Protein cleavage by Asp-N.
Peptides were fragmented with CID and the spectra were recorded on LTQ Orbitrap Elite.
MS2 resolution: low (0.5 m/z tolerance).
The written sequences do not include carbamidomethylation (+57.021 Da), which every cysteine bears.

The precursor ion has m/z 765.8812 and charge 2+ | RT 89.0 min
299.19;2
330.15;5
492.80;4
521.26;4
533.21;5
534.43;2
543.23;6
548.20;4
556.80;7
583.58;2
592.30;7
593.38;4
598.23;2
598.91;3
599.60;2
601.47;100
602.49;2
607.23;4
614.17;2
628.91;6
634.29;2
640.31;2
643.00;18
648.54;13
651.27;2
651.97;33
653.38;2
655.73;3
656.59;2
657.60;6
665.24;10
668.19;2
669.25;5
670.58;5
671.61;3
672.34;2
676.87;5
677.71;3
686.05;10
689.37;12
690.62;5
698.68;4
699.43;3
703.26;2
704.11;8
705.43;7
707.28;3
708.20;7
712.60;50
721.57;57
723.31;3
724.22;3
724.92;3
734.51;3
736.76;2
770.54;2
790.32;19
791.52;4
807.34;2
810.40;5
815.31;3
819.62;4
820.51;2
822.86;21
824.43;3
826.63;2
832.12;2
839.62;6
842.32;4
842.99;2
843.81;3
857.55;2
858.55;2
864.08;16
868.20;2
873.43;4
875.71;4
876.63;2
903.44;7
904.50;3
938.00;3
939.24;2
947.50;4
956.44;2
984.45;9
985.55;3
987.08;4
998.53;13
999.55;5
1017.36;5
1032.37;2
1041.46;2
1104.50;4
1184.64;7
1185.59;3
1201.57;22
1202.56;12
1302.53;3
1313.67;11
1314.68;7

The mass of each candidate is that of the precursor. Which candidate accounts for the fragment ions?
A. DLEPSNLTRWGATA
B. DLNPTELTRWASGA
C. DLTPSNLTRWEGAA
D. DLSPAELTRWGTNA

C, namely DLTPSNLTRWEGAA.

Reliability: 99%
Fragment assignments: {"y5": 533.21, "y6": 689.37, "y7": 790.32, "y8": 903.44, "y10": 1104.50, "y11": 1201.57, "y11^2": 601.47, "y12^2": 651.97, "b3": 330.15, "b9": 998.53, "b10": 1184.64, "b11": 1313.67, "b12^2": 686.05, "b13^2": 721.57, "y6-NH3": 672.34, "y12-H2O^2": 643.00, "b7-H2O": 723.31, "b8-H2O": 824.43, "b11-H2O^2": 648.54, "b13-H2O^2": 712.60, "y8 13C": 904.50, "b10 13C": 1185.59, "y11 13C": 1202.56, "b11 13C": 1314.68}